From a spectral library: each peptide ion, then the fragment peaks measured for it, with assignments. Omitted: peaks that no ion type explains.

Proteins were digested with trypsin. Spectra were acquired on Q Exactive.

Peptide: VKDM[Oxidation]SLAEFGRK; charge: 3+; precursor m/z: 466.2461
173.0912;106 = internal AE-CO
173.1274;107 = internal SL-CO
183.1120;116 = internal SL-H2O
201.0858;82 = internal AE
201.1226;282 = internal SL
228.1698;87 = b_2
244.1284;107 = internal KD
254.1534;210 = y_4^2+
263.0686;223 = internal DM[Oxidation]
309.6700;170 = y_5-H2O^2+
332.0897;108 = internal DM[Oxidation]S-H2O
343.2029;83 = y_3-NH3
350.0996;127 = internal DM[Oxidation]S
360.2332;510 = y_3
478.1953;85 = internal KDM[Oxidation]S
507.3019;962 = y_4
553.2796;146 = y_10-CH4SO^2+
559.2499;133 = b_5-H2O
577.2607;248 = b_5
585.2822;135 = y_10^2+
618.3314;205 = y_5-H2O
636.3425;737 = y_5
649.3283;114 = y_11^2+
690.3444;175 = b_6
707.3798;1000 = y_6
761.3838;120 = b_7
820.4626;98 = y_7
907.4996;177 = y_8
How sure: 99%

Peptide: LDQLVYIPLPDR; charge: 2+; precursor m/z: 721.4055
175.1179;332 = y_1
185.1634;76 = internal LV-CO
201.1220;235 = a_2
211.1421;58 = internal IP
213.0862;51 = internal PD
213.1583;79 = internal LV
214.1532;69 = internal QL-CO
229.1165;151 = b_2
242.1483;156 = internal QL
244.0907;181 = internal DQ
329.1776;64 = a_3
357.1742;671 = b_3
370.1693;132 = y_3-NH3
387.1966;145 = y_3
452.2468;57 = b_4-H2O
456.2413;83 = internal DQLV
470.2576;179 = b_4
569.3209;78 = b_5
580.3073;85 = y_5-NH3
597.3309;767 = y_5
710.4118;271 = y_6
732.3832;79 = b_6
873.4763;1000 = y_7
972.5441;469 = y_8
1085.6327;212 = y_9
How sure: 99%

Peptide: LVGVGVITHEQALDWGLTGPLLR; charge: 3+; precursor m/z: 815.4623
159.0907;452 = W immonium
171.1117;131 = internal GL
175.1182;428 = y_1
183.1479;179 = internal PL-CO
185.1275;146 = internal AL
185.1638;1000 = a_2
199.1792;193 = internal LL-CO
201.1221;162 = internal LD-CO
211.1432;141 = internal PL
213.1585;477 = b_2
215.1375;204 = internal IT
227.1739;153 = internal LL
229.1163;108 = internal LD
258.1058;129 = internal EQ
270.1797;453 = b_3
313.1848;149 = internal QAL
498.3407;235 = y_4
555.3580;432 = y_5
656.4061;574 = y_6
769.4893;169 = y_7
826.5100;663 = y_8
853.4452;171 = y_15^2+
903.9661;137 = y_16^2+
1012.5967;391 = y_9
1038.5537;131 = y_19^2+
1116.6108;308 = y_21^2+
1117.1072;477 = y_21^2+ 13C
1240.6990;137 = y_11
1432.7710;177 = b_14
1439.7910;149 = y_13
1568.8455;172 = y_14
How sure: 99%

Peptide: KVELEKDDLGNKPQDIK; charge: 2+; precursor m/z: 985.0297
260.1953;176 = y_2
341.1405;380 = internal PQD
357.2097;140 = b_3
470.2919;169 = b_4
599.3333;210 = b_5
600.3313;1000 = y_5
727.4303;195 = b_6
728.4285;213 = y_6
824.4552;257 = b_7-H2O
871.4456;198 = y_15^2+
911.9760;263 = b_16^2+
912.4705;583 = y_16-NH3^2+
957.4808;202 = b_8
976.5201;672 = precursor-NH3^2+
1012.5630;212 = y_9
1127.5967;202 = b_10
1128.5912;229 = b_10 13C
1224.6016;238 = b_11-NH3
1242.6173;266 = y_11
1369.7308;408 = b_12
1370.7096;532 = y_12
How sure: 99%